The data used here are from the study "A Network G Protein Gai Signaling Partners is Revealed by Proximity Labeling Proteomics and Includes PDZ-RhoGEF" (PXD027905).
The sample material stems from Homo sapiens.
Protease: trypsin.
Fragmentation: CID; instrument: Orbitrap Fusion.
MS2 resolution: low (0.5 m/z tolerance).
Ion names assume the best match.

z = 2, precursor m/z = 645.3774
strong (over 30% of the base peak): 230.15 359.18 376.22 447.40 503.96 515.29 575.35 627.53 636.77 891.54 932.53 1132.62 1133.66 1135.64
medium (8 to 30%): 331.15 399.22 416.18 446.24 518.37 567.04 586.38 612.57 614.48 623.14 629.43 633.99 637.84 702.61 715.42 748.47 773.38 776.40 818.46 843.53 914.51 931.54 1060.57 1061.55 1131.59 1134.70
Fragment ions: 376.22 is y1; 447.40 is y2; 575.35 is y3; 818.46 is y5; 931.54 is y6; 359.18 is b1; 586.38 is b3; 715.42 is b4; 843.53 is b5; 914.51 is b6; 331.15 is a1; 636.77 is precursor-H2O²⁺
Best candidate: [TMT6plex]-ELNEQAK[TMT6plex], 0.99
Molecular formula: C50[13C]8H98N12[15N]2O18 | Error: +0.8 ppm | Bond coverage: 6 of 6 | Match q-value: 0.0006 | Neutral mass: 1288.740 Da